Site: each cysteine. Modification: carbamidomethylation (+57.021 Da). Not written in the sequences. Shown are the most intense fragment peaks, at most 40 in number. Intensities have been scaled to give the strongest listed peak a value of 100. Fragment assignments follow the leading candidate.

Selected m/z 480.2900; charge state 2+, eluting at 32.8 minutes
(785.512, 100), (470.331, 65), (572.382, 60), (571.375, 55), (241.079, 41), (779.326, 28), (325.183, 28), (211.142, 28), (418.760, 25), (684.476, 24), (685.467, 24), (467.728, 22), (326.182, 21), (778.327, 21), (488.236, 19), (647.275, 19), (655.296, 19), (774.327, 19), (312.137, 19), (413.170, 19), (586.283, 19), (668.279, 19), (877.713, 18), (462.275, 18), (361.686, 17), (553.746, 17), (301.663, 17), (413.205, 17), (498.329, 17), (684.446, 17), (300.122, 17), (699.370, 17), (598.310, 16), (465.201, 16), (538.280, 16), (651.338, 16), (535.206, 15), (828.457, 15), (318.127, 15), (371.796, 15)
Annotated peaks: y4 470.33, y5 +T 571.38, y6 +L 684.48, y7 +T 785.51
Interpretation: SSTLTPLLK
ID confidence: 99%
Formula: C43H78N10O14
Mass error: -4.6 ppm
Cleavages seen: 4 of 8
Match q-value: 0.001
Protein: MarR-family transcriptional regulator (CCNA_00962, A0A0H3C6T1)
Location: 75-83
Organism: Caulobacter vibrioides
Measured neutral mass: 958.565 Da
Order taken from the database: P6-K9

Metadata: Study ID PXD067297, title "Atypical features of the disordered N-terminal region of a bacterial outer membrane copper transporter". The sample originates from Caulobacter vibrioides NA1000. Sample conditions: strain: NA1000; medium: PYE. Cleavage enzyme: trypsin. MS instrument: timsTOF Pro.